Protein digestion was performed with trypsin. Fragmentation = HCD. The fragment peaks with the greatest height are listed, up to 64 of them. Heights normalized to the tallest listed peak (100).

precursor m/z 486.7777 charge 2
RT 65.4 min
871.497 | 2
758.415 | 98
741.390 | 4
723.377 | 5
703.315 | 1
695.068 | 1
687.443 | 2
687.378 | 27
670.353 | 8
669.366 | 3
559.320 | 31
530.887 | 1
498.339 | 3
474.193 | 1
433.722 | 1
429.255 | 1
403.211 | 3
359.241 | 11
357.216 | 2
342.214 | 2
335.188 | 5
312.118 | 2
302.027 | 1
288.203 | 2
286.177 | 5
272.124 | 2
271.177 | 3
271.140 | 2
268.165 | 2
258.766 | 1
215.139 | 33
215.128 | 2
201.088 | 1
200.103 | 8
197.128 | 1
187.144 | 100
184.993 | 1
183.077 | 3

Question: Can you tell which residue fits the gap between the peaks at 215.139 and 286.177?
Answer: The gap is 71.038, which matches alanine (A), residue mass 71.037.

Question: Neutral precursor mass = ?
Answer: (m/z − 1.00728) × 2 = 971.541 Da.

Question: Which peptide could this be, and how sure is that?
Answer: {"TLAQAEALR": "99%"}

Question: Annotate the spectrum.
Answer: 288.203: y2, 359.241: y3, 559.320: y5, 687.378: y6, 758.415: y7, 871.497: y8, 215.139: b2, 286.177: b3, 271.177: y2-NH3, 342.214: y3-NH3, 669.366: y6-H2O, 670.353: y6-NH3, 335.188: y6-H2O++, 741.390: y7-NH3, 197.128: b2-H2O, 268.165: b3-H2O, 187.144: a2, 183.077: internal-AE-H2O, 200.103: internal-AQ, 201.088: internal-AE, 271.140: internal-AQA, 272.124: internal-AEA

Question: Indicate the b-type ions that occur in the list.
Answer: b2 and b3.

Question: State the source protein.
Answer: Adenylate kinase (adk, Q8KD69), residues 89 to 97.

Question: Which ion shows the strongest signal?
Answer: The m/z 187.144 peak is a2, meaning the first 2 residues (TL), charge 1+, minus CO.

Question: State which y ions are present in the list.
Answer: y2, y3, y5, y6, y7 and y8.